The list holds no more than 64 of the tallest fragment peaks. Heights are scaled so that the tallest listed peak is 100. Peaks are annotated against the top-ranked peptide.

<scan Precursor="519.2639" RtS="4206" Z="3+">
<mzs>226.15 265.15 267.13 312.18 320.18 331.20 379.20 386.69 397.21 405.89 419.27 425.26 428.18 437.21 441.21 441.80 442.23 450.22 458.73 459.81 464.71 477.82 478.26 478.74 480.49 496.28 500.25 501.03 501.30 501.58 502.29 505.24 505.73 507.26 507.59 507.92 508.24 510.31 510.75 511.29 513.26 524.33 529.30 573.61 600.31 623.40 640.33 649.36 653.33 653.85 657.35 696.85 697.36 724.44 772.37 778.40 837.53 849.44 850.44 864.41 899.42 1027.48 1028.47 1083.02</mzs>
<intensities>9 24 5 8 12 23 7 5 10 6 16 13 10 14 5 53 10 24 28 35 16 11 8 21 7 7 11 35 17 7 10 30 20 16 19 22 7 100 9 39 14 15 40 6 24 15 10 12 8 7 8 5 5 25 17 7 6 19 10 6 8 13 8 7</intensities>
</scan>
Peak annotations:
529.30  y5
511.29  y5-H2O
505.24  b9-H2O^2
450.22  b8^2
265.15  y5^2
600.31  b5
331.20  y3
478.74  y9^2
505.73  b9-NH3^2
772.37  y7
513.26  precursor-H2O^3
1027.48  b9
320.18  y6-H2O^2
428.18  PSDQ internal
640.33  y6-NH3
653.33  y12^2
657.35  y6
899.42  b8
697.36  b6
386.69  y7^2
696.85  y13^2
441.21  b8-H2O^2
Interpretation: YSLHVPSDQPTPKS [99%]
Mods: none
Calculated monoisotopic mass: 1554.7678 Da
Precursor mass error: +1.3 ppm
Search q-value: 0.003
Measured neutral mass: 1554.770 Da
Order not fixed by the main ion series: L3-V5, P10-T11, P12-S14

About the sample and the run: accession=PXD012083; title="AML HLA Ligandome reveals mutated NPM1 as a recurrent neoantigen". Sample source (organism): Homo sapiens. These peptides were analyzed without prior protease digestion. Tandem mass spectra were obtained by CID.